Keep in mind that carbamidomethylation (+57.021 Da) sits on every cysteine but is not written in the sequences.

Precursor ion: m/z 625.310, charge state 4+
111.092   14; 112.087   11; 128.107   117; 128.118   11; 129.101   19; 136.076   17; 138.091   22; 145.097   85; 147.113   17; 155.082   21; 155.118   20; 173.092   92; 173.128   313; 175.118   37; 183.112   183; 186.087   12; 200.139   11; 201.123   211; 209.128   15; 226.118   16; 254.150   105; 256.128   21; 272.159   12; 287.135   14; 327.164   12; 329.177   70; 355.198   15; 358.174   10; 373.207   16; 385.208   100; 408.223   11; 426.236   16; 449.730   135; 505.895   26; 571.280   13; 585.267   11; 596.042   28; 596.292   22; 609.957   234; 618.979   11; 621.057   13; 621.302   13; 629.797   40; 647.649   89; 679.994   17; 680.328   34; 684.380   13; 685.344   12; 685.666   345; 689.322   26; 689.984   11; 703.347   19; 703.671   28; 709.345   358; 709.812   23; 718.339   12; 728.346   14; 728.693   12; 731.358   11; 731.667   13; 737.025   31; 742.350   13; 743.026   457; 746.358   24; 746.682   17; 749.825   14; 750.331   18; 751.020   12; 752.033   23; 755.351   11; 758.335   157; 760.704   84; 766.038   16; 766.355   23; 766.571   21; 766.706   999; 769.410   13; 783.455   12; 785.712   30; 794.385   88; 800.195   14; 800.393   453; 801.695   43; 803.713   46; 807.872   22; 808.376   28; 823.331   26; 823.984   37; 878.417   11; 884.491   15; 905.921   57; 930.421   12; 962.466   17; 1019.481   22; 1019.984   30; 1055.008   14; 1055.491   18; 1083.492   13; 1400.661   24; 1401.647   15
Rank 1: VTATANLGRVPCGTSDEYRFAGR (confidence 99%)
Molecular formula: C105H168N34O35S
Share of listed intensity explained: 79%
Measured neutral mass: 2497.211 Da
Assignments: y1 175.118, y6 769.410, y6^2+ 385.208, y7^2+ 449.730, y11^2+ 629.797, y12^2+ 709.812, y13^2+ 758.335, y13^3+ 505.895, y14^2+ 807.872, y16^3+ 609.957, y17^3+ 647.649, y18^3+ 685.666, y19^3+ 709.345, y20^3+ 743.026, y21^3+ 766.706, y22^3+ 800.393, b2 201.123, b3 272.159, b4 373.207, b9 884.491, y9-NH3 1083.492, y13-NH3^2+ 749.825, y16-NH3^2+ 905.921, y17-NH3^2+ 962.466, y18-NH3^2+ 1019.481, y19-NH3^2+ 1055.008, b2-H2O 183.112, b3-H2O 254.150, b4-H2O 355.198, b5-H2O 426.236, a2 173.128, precursor-NH3^4+ 621.057, TA-CO internal 145.097, TA-H2O internal 155.082, TA internal 173.092, AN internal 186.087, TAN internal 287.135, ATAN internal 358.174, Imm-R-NH3 112.087, Imm-Y 136.076, precursor-NH3^4+ isotope 621.302, y13-NH3^2+ isotope 750.331, y14^2+ isotope 808.376, y18-NH3^2+ isotope 1019.984

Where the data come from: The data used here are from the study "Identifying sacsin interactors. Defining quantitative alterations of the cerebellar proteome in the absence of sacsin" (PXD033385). The study's record names Homo sapiens and Mus musculus. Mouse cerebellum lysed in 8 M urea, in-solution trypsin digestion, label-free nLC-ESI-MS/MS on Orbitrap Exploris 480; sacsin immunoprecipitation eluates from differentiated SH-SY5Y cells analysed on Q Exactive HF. Recorded for this sample: strain: C57BL/6; material: cerebellum; genotype: Sacs knockout; extract: whole tissue lysate (8 M urea); method: Orbitrap Exploris 480. The peptides come from proteins digested with trypsin. The experiment used HCD for fragmentation.